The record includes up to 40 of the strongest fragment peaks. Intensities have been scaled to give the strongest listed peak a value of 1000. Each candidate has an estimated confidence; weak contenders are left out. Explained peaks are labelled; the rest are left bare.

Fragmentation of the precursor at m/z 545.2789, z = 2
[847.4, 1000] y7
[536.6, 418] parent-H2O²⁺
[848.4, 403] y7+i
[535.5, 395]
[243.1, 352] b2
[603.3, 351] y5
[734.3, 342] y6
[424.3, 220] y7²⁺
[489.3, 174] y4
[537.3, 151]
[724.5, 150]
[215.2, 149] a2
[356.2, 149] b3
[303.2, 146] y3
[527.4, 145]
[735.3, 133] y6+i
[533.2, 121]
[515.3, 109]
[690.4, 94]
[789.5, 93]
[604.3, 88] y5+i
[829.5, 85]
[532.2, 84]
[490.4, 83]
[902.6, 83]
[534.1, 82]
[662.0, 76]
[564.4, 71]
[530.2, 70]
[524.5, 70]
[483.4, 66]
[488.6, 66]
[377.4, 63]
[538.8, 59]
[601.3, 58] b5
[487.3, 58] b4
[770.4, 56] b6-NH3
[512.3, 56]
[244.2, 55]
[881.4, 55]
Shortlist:
- LELMNWGAR, 99%
Cleavages seen: 5 of 8
From protein: Aldose 1-epimerase (KP509_35G044900, A0A8T2QEY3)
Residues: 54-62
Species: Ceratopteris richardii
Neutral mass: 1088.543 Da
Stretches of unproven order: L1-E2, G7-R9

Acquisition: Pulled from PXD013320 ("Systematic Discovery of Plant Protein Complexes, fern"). The sample comes from Ceratopteris richardii. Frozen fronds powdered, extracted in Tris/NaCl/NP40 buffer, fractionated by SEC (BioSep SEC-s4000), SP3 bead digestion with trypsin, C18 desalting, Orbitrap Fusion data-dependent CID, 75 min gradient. Conditions of this sample: run type: fraction series; material: frond extract; extract: native extract, size exclusion chromatography. The proteins were cleaved with trypsin. MS/MS acquired on Orbitrap Fusion. MS2 resolution: low (0.5 m/z tolerance).